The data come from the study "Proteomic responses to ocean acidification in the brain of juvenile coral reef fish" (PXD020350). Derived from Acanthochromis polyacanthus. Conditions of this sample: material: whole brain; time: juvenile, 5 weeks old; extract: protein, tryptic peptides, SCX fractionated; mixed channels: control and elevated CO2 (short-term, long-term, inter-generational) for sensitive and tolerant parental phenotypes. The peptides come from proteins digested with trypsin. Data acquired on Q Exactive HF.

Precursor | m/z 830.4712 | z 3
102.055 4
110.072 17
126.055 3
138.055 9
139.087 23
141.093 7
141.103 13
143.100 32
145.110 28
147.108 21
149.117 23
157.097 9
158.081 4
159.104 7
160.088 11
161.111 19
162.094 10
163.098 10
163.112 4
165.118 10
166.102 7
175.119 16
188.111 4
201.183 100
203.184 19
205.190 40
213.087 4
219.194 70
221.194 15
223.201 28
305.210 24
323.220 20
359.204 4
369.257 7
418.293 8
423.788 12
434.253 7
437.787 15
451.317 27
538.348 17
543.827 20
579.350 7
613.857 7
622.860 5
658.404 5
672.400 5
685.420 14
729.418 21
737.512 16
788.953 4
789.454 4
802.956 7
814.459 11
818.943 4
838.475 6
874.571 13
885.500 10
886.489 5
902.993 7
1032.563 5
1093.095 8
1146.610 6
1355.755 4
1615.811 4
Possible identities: {"[iTRAQ8plex]-K[iTRAQ8plex]HPDASVNFAEFSK[iTRAQ8plex]": 0.99}
Formula: C92[13C]21H177N28[15N]3O31 | Monoisotopic mass: 2488.3842 Da | Matched intensity: 31% | Bond coverage: 12 of 13 | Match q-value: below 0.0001 | Source protein: High mobility group-T protein-like (A0A3Q1GMG2) | Species: Acanthochromis polyacanthus
Explained peaks:
102.055 imm. E
110.072 imm. H
305.210 cleaved tag
369.257 b1++
434.253 y5-H2O++
437.787 b2++
451.317 y1
538.348 y2
543.827 b4++
579.350 b5++
613.857 b6-H2O++
622.860 b6++
672.400 b7++
685.420 y3
729.418 b8++
737.512 b1
802.956 b9++
814.459 y4
838.475 b10++
874.571 b2
885.500 y5
902.993 b11++
1032.563 y6
1146.610 y7
1615.811 y12